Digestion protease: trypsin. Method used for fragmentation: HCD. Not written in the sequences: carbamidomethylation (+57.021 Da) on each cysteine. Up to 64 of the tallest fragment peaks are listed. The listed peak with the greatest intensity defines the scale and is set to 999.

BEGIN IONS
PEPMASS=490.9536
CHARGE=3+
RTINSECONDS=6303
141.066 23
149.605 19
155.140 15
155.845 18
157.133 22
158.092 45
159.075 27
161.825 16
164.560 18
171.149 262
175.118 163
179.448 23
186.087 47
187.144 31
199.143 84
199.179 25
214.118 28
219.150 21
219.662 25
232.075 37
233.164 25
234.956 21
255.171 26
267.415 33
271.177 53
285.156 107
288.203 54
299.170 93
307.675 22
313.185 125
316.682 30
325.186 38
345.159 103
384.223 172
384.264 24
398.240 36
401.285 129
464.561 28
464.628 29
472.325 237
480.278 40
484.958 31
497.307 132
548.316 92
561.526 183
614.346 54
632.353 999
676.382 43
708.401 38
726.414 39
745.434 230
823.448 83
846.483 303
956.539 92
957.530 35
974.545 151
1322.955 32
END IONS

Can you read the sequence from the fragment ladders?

Precursor at m/z 490.9536 and 3+, hence neutral mass 1469.839 Da.

The y series goes from the C-terminus, and its starting value is water plus a proton (19.018):
y1 175.118: +156.100 = R
y2 288.203: +113.085 = L/I
y3 401.285: +113.082 = L/I
y4 472.325: +71.040 = A
y5 632.353: +160.028 = C(+57.02)
y6 745.434: +113.081 = L/I
y7 846.483: +101.049 = T
y8 974.545: +128.062 = Q
MH+ minus the last y ion: 496.30 = residues left unassigned

We read the b series from the N-terminus, starting from a proton (1.007):
b2 199.143: +198.136 = tentatively V + V
b3 313.185: +114.042 = N
b4 384.223: +71.038 = A
b5 497.307: +113.084 = L/I
b7 726.414: +229.107 = a gap that fits Q + T (order open)

From these steps alone: {198.136}NALQTLCALLR. Leu and Ile weigh the same, so both are written L.

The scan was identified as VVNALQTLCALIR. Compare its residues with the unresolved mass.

- VV: calculated 198.137, observed 198.136
Total: 1469.839 Da calculated, 1469.839 Da from the precursor.

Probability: 0.99
Fragment annotation:
m/z 158.09: y(1)-NH3
m/z 171.15: a(2)
m/z 175.12: y(1)
m/z 186.09: NA internal
m/z 199.14: b(2)
m/z 214.12: VN internal
m/z 232.08: CA internal
m/z 271.18: y(2)-NH3
m/z 285.16: VNA internal
m/z 288.20: y(2)
m/z 299.17: NAL internal
m/z 313.19: b(3)
m/z 316.68: y(5)²⁺
m/z 345.16: LCA internal
m/z 384.22: b(4)
m/z 384.26: y(3)-NH3
m/z 398.24: VNAL internal
m/z 401.29: y(3)
m/z 472.33: y(4)
m/z 480.28: b(5)-NH3
m/z 497.31: b(5)
m/z 632.35: y(5)
m/z 708.40: b(7)-H2O
m/z 726.41: b(7)
m/z 745.43: y(6)
m/z 846.48: y(7)
m/z 956.54: y(8)-H2O
m/z 974.55: y(8)